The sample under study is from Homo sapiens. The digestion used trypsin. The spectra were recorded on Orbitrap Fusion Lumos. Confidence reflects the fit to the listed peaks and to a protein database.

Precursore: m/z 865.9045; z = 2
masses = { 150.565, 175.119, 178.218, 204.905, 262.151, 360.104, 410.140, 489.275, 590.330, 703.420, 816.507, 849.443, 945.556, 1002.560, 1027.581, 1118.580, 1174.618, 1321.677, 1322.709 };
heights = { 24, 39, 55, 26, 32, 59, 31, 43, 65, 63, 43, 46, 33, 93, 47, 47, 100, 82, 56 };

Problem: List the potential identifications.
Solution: FDM(+15.99)FGDGELLTQVSR 0.99

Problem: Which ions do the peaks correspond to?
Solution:
175.119 y1
262.151 y2
410.140 b3
489.275 y4
590.330 y5
703.420 y6
816.507 y7
1002.560 y9
1174.618 y11
1321.677 y12

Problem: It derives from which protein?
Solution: Retinol-binding protein 3 (RBP3, P10745), residues 1047 to 1061.